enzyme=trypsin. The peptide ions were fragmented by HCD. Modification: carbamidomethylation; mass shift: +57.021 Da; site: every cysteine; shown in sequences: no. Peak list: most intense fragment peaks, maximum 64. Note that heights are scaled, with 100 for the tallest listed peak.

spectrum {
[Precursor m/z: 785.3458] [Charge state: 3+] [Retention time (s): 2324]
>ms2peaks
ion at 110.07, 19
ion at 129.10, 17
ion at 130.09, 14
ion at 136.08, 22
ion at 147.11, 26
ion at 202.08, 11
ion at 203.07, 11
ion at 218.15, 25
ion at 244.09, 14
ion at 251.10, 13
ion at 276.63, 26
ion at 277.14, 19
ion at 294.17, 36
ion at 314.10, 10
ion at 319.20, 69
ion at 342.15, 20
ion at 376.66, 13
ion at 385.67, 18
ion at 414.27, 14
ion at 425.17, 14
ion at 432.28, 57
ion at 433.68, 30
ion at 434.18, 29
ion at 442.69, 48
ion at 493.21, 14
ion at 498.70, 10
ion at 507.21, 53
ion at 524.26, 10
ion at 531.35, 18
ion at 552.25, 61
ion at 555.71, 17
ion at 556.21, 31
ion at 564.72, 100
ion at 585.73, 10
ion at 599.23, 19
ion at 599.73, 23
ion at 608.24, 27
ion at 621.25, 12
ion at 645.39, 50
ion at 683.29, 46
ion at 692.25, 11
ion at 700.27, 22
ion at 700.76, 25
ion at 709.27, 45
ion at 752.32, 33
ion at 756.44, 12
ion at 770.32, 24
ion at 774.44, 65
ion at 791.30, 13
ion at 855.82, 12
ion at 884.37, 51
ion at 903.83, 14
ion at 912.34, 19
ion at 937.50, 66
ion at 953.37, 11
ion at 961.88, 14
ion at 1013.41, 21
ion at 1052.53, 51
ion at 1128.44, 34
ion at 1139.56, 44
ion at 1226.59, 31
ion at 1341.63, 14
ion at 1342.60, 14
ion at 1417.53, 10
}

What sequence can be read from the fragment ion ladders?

Precursor: m/z 785.3458; charge: 3+; neutral mass: 2353.016 Da.

y fragments, read from the C-terminus, starting with one water and one proton (19.018):
y1 147.11: +128.09 = K
y2 218.15: +71.04 = A
y3 319.20: +101.05 = T
y4 432.28: +113.08 = L/I
y5 531.35: +99.07 = V
y6 645.39: +114.04 = N
y7 774.44: +129.05 = E
y8 937.50: +163.06 = Y
y9 1052.53: +115.03 = D
y10 1139.56: +87.03 = S
y11 1226.59: +87.03 = S
Beyond the last y ion, up to the whole peptide (MH+): 1127.43 = an open gap

b-ion series, N-terminus onward, starting at 1.007 (a proton):
b2 294.17: +293.16 = possibly H + R (order not shown)
b4 552.25: +258.08 = tentatively E + E
b5 683.29: +131.04 = M
b6 770.32: +87.03 = S
b7 884.37: +114.05 = N
b8 1013.41: +129.04 = E
b9 1128.44: +115.03 = D
b? 1417.53: +289.09 = possibly C(+57.02) + E (order not shown)

From these steps alone: [293.16 Da][258.08 Da]MSNEDSSDYENVLTAK. Each L may be isoleucine.

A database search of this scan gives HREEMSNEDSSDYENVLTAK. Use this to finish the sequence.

HR weighs 293.160, for the gap of 293.16.
EE weighs 258.085, for the gap of 258.08.
The peptide's calculated mass is 2353.013 Da.

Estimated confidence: 99%
Ion assignments:
- 110.07: imm H
- 129.10: y(1)-H2O
- 130.09: y(1)-NH3
- 136.08: imm Y
- 147.11: y(1)
- 202.08: SN internal
- 203.07: DS internal
- 218.15: y(2)
- 244.09: NE internal
- 276.63: b(4)²⁺
- 277.14: b(2)-NH3
- 294.17: b(2)
- 319.20: y(3)
- 342.15: b(5)²⁺
- 376.66: b(6)-H2O²⁺
- 385.67: b(6)²⁺
- 414.27: y(4)-H2O
- 432.28: y(4)
- 433.68: b(7)-H2O²⁺
- 434.18: b(7)-NH3²⁺
- 442.69: b(7)²⁺
- 498.70: b(8)-NH3²⁺
- 507.21: b(8)²⁺
- 524.26: a(4)
- 531.35: y(5)
- 552.25: b(4)
- 555.71: b(9)-H2O²⁺
- 556.21: b(9)-NH3²⁺
- 564.72: b(9)²⁺
- 599.23: b(10)-H2O²⁺
- 599.73: b(10)-NH3²⁺
- 608.24: b(10)²⁺
- 645.39: y(6)
- 683.29: b(5)
- 700.27: b(12)-H2O²⁺
- 700.76: b(12)-NH3²⁺
- 709.27: b(12)²⁺
- 752.32: b(6)-H2O
- 770.32: b(6)
- 774.44: y(7)
- 884.37: b(7)
- 903.83: b(15)-NH3²⁺
- 912.34: b(15)²⁺
- 937.50: y(8)
- 953.37: b(16)-NH3²⁺
- 961.88: b(16)²⁺
- 1013.41: b(8)
- 1052.53: y(9)
- 1128.44: b(9)
- 1139.56: y(10)
- 1226.59: y(11)
- 1417.53: b(12)